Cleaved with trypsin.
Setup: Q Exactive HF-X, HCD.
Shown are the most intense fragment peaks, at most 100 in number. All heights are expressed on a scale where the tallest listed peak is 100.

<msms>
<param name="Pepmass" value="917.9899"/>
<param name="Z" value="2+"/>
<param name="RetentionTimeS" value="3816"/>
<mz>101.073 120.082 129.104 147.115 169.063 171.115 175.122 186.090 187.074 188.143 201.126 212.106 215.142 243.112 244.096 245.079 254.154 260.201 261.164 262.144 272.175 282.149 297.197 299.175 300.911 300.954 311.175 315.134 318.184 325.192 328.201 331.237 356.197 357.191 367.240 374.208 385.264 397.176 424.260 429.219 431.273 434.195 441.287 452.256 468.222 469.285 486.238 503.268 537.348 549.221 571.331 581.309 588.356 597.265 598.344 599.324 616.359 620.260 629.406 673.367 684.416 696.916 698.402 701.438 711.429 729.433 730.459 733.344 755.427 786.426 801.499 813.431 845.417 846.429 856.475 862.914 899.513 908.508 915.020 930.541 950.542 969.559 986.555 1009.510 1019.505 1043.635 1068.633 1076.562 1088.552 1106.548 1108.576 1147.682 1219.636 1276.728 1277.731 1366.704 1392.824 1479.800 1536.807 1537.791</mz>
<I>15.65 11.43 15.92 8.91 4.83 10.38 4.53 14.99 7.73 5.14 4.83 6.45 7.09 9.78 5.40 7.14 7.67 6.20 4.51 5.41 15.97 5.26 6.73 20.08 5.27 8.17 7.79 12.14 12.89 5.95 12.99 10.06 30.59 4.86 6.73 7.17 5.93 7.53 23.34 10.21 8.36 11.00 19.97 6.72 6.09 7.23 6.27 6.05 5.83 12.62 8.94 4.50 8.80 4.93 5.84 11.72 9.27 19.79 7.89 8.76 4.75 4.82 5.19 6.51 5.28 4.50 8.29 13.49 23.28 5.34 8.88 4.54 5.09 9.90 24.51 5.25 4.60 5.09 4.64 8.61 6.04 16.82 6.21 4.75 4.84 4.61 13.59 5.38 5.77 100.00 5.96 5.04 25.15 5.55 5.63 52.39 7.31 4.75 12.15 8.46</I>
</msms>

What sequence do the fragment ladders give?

In neutral form, the 2+ precursor at m/z 917.9899 has a mass of 1833.965 Da.

y ladder as read from the C-terminus, with water plus a proton (19.018) as the base:
y1 147.115: +128.097 = K
y2 262.144: +115.029 = D
y4 434.195: +172.051 = a gap (could be D + G, in either order)
y5 549.221: +115.026 = D
y6 620.260: +71.039 = A
y7 733.344: +113.084 = L/I
y8 846.429: +113.085 = L/I
y10 1106.548: +260.119 = a gap (could be L/I + M(+15.99), or P + Y, in either order)
y11 1219.636: +113.088 = L/I
y12 1366.704: +147.068 = F
y13 1479.800: +113.096 = L/I
y14 1536.807: +57.007 = G
From the last y ion to the whole peptide (MH+): 298.17 = a stretch of undetermined residues

The b series is read from the N-terminus and starts from a proton (1.007):
b2 171.115: +170.108 = a gap (could be A + V, or G + L/I, in either order)
b3 299.175: +128.060 = Q
b4 356.197: +57.022 = G
b5 469.285: +113.088 = L/I
b6 616.359: +147.074 = F
b7 729.433: +113.074 = L/I

Partial sequence: [gap 170.108]QGLFL[gap 260.119]LLAD[gap 172.051]DK. Any L could be I.

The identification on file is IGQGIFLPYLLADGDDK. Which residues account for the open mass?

170.108 = IG (calculated 170.106)
260.119 = PY (calculated 260.116)
172.051 = GD (calculated 172.048)
Its calculated mass is 1833.951 Da, and the precursor gives 1833.965.

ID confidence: probable, 90%
Labelled peaks: 147.115 y(1)+ +K; 262.144 y(2)+ +D; 434.195 y(4)+ +GD; 549.221 y(5)+ +D; 620.260 y(6)+ +A; 733.344 y(7)+ +L; 846.429 y(8)+ +L; 1106.548 y(10)+ +PY; 1219.636 y(11)+ +L; 1366.704 y(12)+ +F; 1479.800 y(13)+ +I; 1536.807 y(14)+ +G; 171.115 b(2)+ +IG; 299.175 b(3)+ +Q; 356.197 b(4)+ +G; 469.285 b(5)+ +I; 616.359 b(6)+ +F; 729.433 b(7)+ +L; 129.104 y(1)-H2O+; 282.149 b(3)-NH3+; 452.256 b(5)-NH3+; 598.344 b(6)-H2O+; 599.324 b(6)-NH3+; 711.429 b(7)-H2O+; 328.201 a(4)+; 441.287 a(5)+; 588.356 a(6)+; 701.438 a(7)+; 243.112 int GQG; 244.096 int ADG; 318.184 int GIF; 431.273 int GIFL; 673.367 int PYLLAD; 101.073 immonium Q; 120.082 immonium F